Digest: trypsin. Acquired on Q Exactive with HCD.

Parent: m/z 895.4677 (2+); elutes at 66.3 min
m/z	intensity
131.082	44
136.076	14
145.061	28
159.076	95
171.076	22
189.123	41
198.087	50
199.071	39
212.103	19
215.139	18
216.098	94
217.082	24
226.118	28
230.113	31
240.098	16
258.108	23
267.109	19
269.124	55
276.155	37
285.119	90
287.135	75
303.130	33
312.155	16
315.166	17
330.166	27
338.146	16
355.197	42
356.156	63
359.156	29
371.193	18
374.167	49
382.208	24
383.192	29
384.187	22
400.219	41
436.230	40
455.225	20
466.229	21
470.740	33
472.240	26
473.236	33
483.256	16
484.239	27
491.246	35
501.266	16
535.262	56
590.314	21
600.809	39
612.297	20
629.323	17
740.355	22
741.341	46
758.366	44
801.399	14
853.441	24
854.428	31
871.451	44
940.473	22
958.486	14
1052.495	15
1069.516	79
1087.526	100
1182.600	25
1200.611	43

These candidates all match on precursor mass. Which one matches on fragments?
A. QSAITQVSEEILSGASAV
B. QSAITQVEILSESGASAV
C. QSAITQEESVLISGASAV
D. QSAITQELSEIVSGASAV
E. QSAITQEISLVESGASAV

The answer is D, QSAITQELSEIVSGASAV. Matched b and y ions: 8 for A, 8 for B, 9 for C, 14 for D and 11 for E.

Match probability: 0.99
Peaks accounted for:
| m/z | ion |
|---|---|
| 131.08 | internal SA-CO |
| 145.06 | internal SG |
| 159.08 | internal SA |
| 189.12 | y2 |
| 198.09 | b2-H2O |
| 199.07 | b2-NH3 |
| 212.10 | internal TQ-H2O |
| 215.14 | internal IT |
| 216.10 | b2 |
| 217.08 | internal SE |
| 230.11 | internal TQ |
| 240.10 | internal QE-H2O |
| 258.11 | internal QE |
| 269.12 | b3-H2O |
| 276.16 | y3 |
| 287.14 | b3 |
| 303.13 | internal SGAS |
| 312.16 | internal ELS-H2O |
| 315.17 | internal VSGA |
| 330.17 | internal ELS |
| 359.16 | internal TQE |
| 371.19 | internal QEL |
| 382.21 | b4-H2O |
| 383.19 | b4-NH3 |
| 400.22 | b4 |
| 472.24 | internal ITQE |
| 473.24 | y6-H2O |
| 483.26 | b5-H2O |
| 484.24 | b5-NH3 |
| 491.25 | y6 |
| 501.27 | b5 |
| 590.31 | y7 |
| 612.30 | b6-NH3 |
| 629.32 | b6 |
| 740.36 | b7-H2O |
| 741.34 | b7-NH3 |
| 758.37 | b7 |
| 853.44 | b8-H2O |
| 854.43 | b8-NH3 |
| 871.45 | b8 |
| 940.47 | b9-H2O |
| 958.49 | b9 |
| 1069.52 | b10-H2O |
| 1087.53 | b10 |
| 1182.60 | b11-H2O |
| 1200.61 | b11 |